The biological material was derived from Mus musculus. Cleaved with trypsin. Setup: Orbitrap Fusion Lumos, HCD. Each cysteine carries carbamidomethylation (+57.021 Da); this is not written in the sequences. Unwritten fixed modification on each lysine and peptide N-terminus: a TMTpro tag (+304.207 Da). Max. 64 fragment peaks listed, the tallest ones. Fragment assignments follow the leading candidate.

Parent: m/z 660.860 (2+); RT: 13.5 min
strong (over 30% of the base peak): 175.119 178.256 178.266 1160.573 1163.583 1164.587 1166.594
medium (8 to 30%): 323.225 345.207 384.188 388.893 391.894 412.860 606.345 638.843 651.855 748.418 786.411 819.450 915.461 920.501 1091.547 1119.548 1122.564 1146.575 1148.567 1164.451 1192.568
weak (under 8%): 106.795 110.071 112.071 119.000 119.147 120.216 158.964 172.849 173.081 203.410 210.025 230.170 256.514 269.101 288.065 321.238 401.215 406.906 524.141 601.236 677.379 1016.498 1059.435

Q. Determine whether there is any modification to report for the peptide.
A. Yes, record deamidation on Q9.

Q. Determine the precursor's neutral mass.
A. Computed: 1319.705 Da. Method: (m/z − 1.00728) × 2.

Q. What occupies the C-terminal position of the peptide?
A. Arginine, written R.

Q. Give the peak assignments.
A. 175.119 -> y1 +R; 401.215 -> y3 +PQ(deam); 786.411 -> y8; 915.461 -> y9 +E; 606.345 -> b3 +TEA; 677.379 -> b4 +A; 748.418 -> b5 +A; 819.450 -> b6 +A; 920.501 -> b7 +T; 384.188 -> y3-NH3; 651.855 -> p-H2O++

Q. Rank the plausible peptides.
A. TEAAAATPQ(deam)R (prob. 95%)

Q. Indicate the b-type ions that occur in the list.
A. b3, b4, b5, b6 and b7.

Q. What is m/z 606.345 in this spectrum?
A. The ion b3 gives the peak at m/z 606.345; it corresponds to the first 3 residues (TEA), charge 1+.